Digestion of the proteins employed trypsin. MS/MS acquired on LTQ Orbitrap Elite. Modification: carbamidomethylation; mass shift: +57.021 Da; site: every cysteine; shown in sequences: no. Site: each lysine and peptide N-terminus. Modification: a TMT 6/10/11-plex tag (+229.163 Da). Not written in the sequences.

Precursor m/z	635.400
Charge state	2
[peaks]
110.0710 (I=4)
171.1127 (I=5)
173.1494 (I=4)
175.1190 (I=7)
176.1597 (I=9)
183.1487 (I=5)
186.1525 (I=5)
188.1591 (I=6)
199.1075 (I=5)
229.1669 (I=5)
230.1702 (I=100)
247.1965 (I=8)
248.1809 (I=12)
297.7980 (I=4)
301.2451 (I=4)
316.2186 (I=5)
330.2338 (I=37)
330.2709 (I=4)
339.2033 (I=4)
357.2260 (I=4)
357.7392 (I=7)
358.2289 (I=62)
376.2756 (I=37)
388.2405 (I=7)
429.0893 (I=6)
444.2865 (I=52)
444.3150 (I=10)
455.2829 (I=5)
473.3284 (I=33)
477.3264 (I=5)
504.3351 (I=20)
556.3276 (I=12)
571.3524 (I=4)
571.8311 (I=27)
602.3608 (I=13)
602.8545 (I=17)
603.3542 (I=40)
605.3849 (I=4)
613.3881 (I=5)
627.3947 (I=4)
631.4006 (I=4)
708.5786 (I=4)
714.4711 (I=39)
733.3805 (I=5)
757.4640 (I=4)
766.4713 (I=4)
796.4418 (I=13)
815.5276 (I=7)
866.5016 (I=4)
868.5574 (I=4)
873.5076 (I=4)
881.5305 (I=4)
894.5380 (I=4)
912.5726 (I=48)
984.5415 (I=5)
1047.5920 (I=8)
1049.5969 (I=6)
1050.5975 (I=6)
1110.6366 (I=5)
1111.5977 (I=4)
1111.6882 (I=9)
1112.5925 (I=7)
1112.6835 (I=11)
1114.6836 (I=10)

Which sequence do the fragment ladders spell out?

The precursor's neutral mass is 1268.785 Da, given m/z 635.400 and charge 2+.

The y series is read from the C-terminus and starts from water plus a proton (19.018):
y1 376.2756: +357.2578 = K(+229.16)
y2 504.3351: +128.0595 = Q
y4 714.4711: +210.1360 = maybe L/I + P; order not shown
y5 815.5276: +101.0565 = T
y6 912.5726: +97.0450 = P
Interval from the last y ion to the full peptide (MH+): 357.22 = Q with the terminal +229.16

b ladder, read from the N-terminal end, beginning with a proton (1.007):
b1 358.2289: +357.2216 = Q with the terminal +229.16
b2 455.2829: +97.0540 = P
b3 556.3276: +101.0447 = T
b5 766.4713: +210.1437 = maybe L/I + P; order not shown
Remainder from the last b ion to MH+ minus water: 485.31 = maybe K(+229.16) + Q; order not shown

From these steps alone: QPT{210.1437}QK.

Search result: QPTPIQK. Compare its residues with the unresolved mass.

PI accounts for the 210.1437 gap (calc. 210.137).
Total: 1268.786 Da calculated, 1268.785 Da from the precursor.

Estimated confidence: 95%
Interpreted peaks: y1 376.2756 | y2 504.3351 | y4 714.4711 | y4^2+ 357.7392 | y5 815.5276 | y6 912.5726 | b1 358.2289 | b2 455.2829 | b3 556.3276 | b5 766.4713 | a1 330.2338 | internal PIQ 339.2033 | whole tag 230.1702